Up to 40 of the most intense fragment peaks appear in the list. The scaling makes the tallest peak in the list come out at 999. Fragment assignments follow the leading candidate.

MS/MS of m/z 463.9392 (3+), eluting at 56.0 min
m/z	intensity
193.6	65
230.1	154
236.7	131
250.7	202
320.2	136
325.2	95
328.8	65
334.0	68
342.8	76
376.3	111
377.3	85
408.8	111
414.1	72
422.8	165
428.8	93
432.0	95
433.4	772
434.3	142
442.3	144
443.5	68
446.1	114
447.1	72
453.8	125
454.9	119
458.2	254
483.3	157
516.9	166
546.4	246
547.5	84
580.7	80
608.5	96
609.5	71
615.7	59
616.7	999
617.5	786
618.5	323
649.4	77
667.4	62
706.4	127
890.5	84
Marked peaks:
376.3	y1
433.4	y2
546.4	y3
706.4	y4
890.5	y6
446.1	y6(2+)
193.6	b1(2+)
250.7	b2(2+)
342.8	b4(2+)
422.8	b5(2+)
483.3	b2-NH3
667.4	b4-NH3
334.0	b4-H2O(2+)
458.2	prec-H2O(3+)
434.3	y2 13C
547.5	y3 13C
Peptide call: (+229.16)-RNPSC(+57.02)LGK(+229.16) - very strong
Formula: C53[13C]8H106N16[15N]2O16S
Calculated monoisotopic mass: 1388.7964 Da
Protein match: Microtubule-actin cross-linking factor 1, isoforms 6/7 (MACF1, O94854)
Residues: 13-20
Taxon: Homo sapiens

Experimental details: This sample is of Homo sapiens origin. Proteolytic enzyme: trypsin. Mass spectrometer Orbitrap Fusion, fragmentation CID. The fragment scans are low resolution (about ±0.5 m/z).